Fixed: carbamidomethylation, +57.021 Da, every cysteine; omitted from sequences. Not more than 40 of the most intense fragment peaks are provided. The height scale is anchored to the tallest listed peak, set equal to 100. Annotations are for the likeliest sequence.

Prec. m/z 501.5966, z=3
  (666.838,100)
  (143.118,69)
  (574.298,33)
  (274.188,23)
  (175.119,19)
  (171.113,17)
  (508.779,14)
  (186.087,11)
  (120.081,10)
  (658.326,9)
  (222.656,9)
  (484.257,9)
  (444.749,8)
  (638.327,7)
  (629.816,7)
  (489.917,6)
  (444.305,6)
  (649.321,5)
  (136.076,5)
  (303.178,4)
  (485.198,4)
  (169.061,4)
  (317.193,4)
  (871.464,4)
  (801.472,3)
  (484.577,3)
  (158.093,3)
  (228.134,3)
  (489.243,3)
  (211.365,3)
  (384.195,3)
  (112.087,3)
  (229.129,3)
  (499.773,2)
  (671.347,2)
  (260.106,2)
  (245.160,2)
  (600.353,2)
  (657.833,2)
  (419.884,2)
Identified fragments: y(1) +R = 175.119, y(3) +LR = 444.305, y(3)^2 = 222.656, y(7)^2 = 444.749, y(8)^2 +Q = 508.779, y(9)^2 +M = 574.298, y(10)^2 +Q = 638.327, y(11)^2 +G = 666.838, b(2) +GL = 171.113, b(3) +G = 228.134, y(1)-NH3 = 158.093, y(5)-NH3 = 671.347, y(7)-NH3 = 871.464, y(8)-H2O^2 = 499.773, y(10)-NH3^2 = 629.816, y(11)-H2O^2 = 657.833, y(11)-NH3^2 = 658.326, a(2) = 143.118, int. GQ = 186.087, int. QM = 260.106, R-NH3 immonium = 112.087
Proposed peptide: GLGQMQSIEDLRR (99%)
Mods: none
Formula: C61H107N21O21S
Calculated monoisotopic mass: 1501.7671 Da
Precursor error: +0.6 ppm
Protein match: Cation or drug efflux system protein (slr0794, Q55935)
Neutral mass: 1501.768 Da

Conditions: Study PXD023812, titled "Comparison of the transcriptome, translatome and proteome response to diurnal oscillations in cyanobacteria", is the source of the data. Sample source (organism): Synechocystis sp. PCC 6803 substr. GT-I. The sample: strain: PCC 6803 substrain GT-I; material: cells; medium: BG-11; setting: turbidostat photobioreactor, artificial day-night light regime, 7% CO2. Proteins were digested with trypsin. The instrument was Q Exactive HF, and the fragmentation method was HCD.